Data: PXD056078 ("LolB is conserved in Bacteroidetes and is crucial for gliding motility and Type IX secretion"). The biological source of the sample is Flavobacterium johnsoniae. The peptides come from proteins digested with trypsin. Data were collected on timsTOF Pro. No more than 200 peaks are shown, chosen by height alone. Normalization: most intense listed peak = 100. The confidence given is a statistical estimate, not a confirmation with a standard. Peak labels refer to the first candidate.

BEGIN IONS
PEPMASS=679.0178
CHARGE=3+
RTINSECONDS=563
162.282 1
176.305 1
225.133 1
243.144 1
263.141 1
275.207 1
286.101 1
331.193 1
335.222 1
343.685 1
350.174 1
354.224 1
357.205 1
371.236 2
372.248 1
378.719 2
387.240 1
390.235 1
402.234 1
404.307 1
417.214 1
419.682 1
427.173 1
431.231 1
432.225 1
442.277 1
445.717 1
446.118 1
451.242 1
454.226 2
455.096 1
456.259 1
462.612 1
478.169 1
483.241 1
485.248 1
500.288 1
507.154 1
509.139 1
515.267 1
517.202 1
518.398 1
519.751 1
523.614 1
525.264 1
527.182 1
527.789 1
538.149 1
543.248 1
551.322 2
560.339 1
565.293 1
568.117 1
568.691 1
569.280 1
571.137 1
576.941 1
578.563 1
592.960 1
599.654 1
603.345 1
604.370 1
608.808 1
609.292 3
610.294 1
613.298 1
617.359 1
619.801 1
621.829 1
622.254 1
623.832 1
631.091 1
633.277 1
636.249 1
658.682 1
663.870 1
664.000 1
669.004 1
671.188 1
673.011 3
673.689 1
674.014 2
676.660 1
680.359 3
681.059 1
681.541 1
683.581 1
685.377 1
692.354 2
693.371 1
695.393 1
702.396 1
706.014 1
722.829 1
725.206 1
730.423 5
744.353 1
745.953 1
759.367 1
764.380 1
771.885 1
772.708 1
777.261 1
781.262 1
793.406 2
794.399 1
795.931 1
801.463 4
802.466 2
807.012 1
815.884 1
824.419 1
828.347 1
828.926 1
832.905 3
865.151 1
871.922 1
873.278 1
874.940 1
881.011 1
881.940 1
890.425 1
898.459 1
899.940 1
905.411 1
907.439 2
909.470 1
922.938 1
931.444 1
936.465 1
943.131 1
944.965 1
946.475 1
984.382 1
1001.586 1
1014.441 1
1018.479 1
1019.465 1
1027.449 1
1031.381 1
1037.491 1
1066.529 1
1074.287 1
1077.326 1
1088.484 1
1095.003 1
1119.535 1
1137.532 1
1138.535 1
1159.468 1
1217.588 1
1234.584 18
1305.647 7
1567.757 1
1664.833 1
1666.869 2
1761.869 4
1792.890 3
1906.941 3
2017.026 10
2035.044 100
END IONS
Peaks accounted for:
- y2, 275.21
- y3, 390.24
- y6, 692.35
- y7, 793.41
- y8, 907.44
- y8^2, 454.23
- y10, 1137.53
- y11, 1234.58
- y14, 1567.76
- y15^2, 832.91
- y16, 1792.89
- y17, 1906.94
- b2, 243.14
- b3, 371.24
- b6, 730.42
- b7, 801.46
- b9^2, 500.29
- b11^2, 621.83
- b17^2, 944.97
- y8-NH3, 890.43
- y8-NH3^2, 445.72
- y9-H2O, 1018.48
- y9-NH3, 1019.47
- y10-H2O, 1119.54
- b2-H2O, 225.13
- b6-NH3^2, 357.21
- b14-NH3^2, 764.38
- b16-H2O^2, 871.92
- b17-NH3^2, 936.47
- precursor-H2O^3, 673.01
- precursor, 2035.04
- b7 13C, 802.47
- y10 13C, 1138.54
Putative IDs:
1. KNKPYVAPTENTNSTDKK, very high, 99%
Mods: none
Molecular formula: C87H143N25O31
Calculated monoisotopic mass: 2034.0382 Da
Neutral mass: 2034.032 Da
Order not fixed by the main ion series: Y5-V6, N13-T15